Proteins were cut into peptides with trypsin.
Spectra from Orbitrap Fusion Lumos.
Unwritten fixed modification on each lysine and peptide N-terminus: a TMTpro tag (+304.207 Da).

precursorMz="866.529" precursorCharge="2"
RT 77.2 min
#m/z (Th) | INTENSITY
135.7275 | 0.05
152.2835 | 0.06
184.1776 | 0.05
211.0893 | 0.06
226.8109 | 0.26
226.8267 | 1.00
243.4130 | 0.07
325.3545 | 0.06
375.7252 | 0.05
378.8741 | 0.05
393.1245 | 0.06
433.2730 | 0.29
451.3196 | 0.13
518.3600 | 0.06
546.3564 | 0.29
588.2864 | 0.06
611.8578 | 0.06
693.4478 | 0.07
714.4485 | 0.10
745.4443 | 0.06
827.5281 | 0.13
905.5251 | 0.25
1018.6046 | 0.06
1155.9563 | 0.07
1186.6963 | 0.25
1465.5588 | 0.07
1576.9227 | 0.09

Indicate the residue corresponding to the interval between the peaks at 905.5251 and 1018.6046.
They sit 113.0795 apart, and that matches leucine or isoleucine (L/I) (residue mass 113.0841).

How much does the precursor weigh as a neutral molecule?
It is 1731.043 Da, since (m/z − 1.00728) × 2 gives that value.

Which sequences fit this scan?
QLPALPDELK
Confidence in the match: firm, 99%
Competing matches: none

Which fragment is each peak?
451.3196 [y1], 693.4478 [y3], 905.5251 [y5], 1018.6046 [y6], 1186.6963 [y8], 433.2730 [b1], 546.3564 [b2], 714.4485 [b4], 827.5281 [b5], 518.3600 [a2]

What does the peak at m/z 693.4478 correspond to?
The peak at m/z 693.4478 is the ion y3, which here means the last 3 residues (ELK), charge 1+.